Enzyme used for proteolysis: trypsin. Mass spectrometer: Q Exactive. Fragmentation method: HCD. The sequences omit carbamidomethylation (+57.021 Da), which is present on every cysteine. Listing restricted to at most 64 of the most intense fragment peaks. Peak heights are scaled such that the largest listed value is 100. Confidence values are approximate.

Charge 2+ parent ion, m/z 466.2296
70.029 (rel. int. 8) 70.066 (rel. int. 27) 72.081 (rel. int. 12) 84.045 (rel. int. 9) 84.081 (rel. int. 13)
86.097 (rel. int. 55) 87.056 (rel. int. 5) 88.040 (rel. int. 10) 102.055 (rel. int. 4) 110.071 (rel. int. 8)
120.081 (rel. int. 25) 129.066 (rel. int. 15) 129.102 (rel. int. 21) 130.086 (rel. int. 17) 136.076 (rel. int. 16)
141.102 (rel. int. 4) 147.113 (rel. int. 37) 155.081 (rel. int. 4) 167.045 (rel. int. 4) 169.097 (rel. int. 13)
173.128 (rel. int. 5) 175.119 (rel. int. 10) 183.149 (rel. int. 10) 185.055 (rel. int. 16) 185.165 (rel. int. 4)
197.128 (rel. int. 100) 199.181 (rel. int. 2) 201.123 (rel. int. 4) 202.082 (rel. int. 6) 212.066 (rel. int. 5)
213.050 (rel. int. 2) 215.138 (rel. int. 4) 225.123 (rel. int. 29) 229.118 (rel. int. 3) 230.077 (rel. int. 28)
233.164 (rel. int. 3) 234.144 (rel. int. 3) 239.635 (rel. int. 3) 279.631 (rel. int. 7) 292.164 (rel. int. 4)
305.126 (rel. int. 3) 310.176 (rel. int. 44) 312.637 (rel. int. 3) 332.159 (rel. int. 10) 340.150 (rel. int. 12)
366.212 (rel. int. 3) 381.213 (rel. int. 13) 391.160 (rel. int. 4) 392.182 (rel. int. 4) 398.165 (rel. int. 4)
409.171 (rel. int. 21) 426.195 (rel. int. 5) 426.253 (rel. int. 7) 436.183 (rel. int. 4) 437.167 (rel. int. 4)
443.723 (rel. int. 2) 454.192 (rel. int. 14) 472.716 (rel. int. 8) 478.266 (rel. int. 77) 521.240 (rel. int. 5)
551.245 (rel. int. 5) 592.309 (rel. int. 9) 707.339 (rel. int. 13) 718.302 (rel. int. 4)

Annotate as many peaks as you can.
y1 +K 147.113 | y2 +Y 310.176 | y3 +A 381.213 | y4 +P 478.266 | y4^2 239.635 | y5 +N 592.309 | y6 +D 707.339 | b2 +[Gln->pyro-Glu]-QI 225.123 | b3 +D 340.150 | b4 +N 454.192 | b5 +P 551.245 | y1-18 129.102 | y1-17 130.086 | y2-18 292.164 | b4-18 436.183 | b4-17 437.167 | a1 84.045 | a2 197.128 | a4 426.195 | internal PA-28 141.102 | internal PA 169.097 | internal ID-28 201.123 | internal DN-28 202.082 | internal ID 229.118 | internal DN 230.077 | internal PAY 332.159 | internal DNPA 398.165 | imm(P) 70.066 | imm(K-17) 84.081 | imm(L/I) 86.097 | imm(N) 87.056 | imm(D) 88.040 | imm(Y) 136.076

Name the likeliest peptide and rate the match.
[Gln->pyro-Glu]-QIDNPAYK
Confidence: 0.99

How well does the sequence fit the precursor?
Using the theoretical m/z of 466.2296, one obtains an error of -0.1 ppm.